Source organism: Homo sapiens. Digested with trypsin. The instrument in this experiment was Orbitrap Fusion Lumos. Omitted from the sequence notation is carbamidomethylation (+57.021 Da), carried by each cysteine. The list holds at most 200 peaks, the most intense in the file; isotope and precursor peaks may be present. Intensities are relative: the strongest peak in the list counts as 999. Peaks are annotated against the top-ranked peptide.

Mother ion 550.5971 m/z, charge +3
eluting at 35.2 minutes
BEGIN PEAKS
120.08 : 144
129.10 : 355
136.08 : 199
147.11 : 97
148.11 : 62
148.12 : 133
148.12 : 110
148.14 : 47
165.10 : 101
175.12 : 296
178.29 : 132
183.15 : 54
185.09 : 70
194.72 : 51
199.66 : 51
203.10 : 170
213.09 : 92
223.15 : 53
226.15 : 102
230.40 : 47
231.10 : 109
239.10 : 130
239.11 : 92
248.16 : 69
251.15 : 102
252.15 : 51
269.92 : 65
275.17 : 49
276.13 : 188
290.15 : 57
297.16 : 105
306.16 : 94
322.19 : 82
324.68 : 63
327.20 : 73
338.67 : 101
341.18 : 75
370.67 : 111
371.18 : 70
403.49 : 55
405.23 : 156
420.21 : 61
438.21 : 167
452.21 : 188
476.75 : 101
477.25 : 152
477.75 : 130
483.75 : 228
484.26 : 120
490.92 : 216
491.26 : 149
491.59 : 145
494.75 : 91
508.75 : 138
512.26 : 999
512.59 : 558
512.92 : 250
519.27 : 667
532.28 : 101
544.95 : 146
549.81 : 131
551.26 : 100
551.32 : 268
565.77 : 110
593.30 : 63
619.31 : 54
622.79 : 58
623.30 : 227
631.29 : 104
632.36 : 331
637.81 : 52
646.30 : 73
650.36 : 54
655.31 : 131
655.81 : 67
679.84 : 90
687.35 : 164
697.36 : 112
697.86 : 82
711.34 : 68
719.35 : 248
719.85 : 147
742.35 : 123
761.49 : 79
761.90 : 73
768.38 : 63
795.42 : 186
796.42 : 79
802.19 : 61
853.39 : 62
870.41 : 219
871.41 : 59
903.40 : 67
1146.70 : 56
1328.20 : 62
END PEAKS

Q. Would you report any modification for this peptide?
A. Yes - oxidation on M7.

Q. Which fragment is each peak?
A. y1 175.12, y2 306.16, y3 405.23, y4 519.27, y5 632.36, y6 795.42, y10++ 655.31, y11++ 719.35, y12+++ 512.26, b2 213.09, b3 341.18, b5++ 290.15, y10-H2O++ 646.30, y11-CH4SO++ 687.35, a2 185.09, PKT internal 327.20, PKTHE internal 593.30, imm(Y) 136.08, y12+++ isotope 512.59, y12+++ 2nd isotope 512.92, y10++ isotope 655.81, y11++ isotope 719.85, y6 isotope 796.42

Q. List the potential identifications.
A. DPKTHEM[Oxidation]YLNVMR (confidence 0.99)